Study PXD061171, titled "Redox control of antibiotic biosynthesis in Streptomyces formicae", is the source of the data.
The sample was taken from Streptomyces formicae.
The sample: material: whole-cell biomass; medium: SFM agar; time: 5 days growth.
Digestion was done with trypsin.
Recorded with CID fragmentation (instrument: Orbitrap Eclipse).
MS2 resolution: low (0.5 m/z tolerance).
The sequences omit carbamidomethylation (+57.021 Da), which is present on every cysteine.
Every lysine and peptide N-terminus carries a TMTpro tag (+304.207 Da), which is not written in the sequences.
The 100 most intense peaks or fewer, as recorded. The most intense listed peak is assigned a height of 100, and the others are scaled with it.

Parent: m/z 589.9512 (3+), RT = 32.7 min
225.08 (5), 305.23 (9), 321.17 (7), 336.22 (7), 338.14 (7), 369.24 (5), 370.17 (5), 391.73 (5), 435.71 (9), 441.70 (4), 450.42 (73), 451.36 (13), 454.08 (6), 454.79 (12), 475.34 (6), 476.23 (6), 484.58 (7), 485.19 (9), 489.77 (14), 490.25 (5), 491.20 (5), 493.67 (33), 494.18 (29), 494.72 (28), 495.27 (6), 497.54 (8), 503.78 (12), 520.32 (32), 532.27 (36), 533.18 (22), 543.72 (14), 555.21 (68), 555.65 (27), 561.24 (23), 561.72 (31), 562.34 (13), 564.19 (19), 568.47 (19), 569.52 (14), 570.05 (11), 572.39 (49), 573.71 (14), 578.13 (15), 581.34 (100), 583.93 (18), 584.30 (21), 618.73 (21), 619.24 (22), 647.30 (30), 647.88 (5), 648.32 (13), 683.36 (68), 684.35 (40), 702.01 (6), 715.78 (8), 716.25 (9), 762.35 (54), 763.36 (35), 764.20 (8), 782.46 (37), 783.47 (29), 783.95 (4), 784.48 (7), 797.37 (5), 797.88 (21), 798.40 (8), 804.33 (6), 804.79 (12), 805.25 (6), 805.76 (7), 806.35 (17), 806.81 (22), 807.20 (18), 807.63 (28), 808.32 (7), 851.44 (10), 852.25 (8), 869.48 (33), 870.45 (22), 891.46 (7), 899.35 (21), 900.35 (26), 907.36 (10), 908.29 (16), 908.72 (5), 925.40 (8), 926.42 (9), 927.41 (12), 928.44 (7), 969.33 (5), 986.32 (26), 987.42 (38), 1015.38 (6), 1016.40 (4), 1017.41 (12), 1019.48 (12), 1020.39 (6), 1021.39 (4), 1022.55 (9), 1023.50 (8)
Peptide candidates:
  SGAYVSHDDGHYR [confident]
Chemical formula: C70[13C]7H111N21[15N]2O25
Monoisotopic mass: 1766.8297 Da
Share of listed intensity explained: 37%
Backbone bonds with an ion: 10 of 12
Protein: Low-specificity D-threonine aldolase (KY5_5127c, A0A291QFC8)
Position in protein: 297-309
Taxon: Streptomyces formicae
Measured neutral mass: 1766.832 Da
Order taken from the database: S1-A3
Ions assigned:
ion	m/z
y7++	450.42
b4+	683.36
y6+	762.35
b4+ iso1	684.35
b5+	782.46
y4+	532.27
y8++	493.67
b6+	869.48
b3+	520.32
b8++	561.72
y5+	647.30
y8+	986.32
b6+ iso1	870.45
precursor-H2O+++	584.30
b9++	618.73
y7+	899.35
y9++	543.72
b7++	503.78
b6-H2O+	851.44
b6++	435.71
b11++	715.78
y2+	338.14
y2-NH3+	321.17
y3+	475.34
b12++	797.37